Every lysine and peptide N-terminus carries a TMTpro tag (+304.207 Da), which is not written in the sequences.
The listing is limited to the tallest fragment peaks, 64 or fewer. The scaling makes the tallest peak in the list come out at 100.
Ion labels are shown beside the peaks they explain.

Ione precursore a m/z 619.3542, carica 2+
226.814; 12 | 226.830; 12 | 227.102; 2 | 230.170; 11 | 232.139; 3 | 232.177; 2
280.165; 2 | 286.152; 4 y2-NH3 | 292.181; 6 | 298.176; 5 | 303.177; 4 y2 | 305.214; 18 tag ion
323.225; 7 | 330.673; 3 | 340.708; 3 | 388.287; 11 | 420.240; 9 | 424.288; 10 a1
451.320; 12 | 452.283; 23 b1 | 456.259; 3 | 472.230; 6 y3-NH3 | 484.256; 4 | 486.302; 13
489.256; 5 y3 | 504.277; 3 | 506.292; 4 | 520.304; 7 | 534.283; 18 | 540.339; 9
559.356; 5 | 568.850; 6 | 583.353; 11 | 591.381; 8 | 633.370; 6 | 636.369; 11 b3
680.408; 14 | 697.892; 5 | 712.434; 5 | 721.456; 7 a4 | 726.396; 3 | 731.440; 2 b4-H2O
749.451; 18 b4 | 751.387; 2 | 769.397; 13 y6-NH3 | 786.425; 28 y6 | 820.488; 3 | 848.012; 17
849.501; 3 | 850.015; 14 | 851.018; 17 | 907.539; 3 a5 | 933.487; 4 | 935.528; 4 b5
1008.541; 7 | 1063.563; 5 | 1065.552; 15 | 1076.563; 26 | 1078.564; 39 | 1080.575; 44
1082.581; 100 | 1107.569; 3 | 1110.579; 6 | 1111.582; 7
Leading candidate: FPSLWQR (moderate)
Measured neutral mass: 1236.694 Da

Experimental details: Digestion was done with trypsin. Tandem mass spectra were obtained on Orbitrap Fusion Lumos.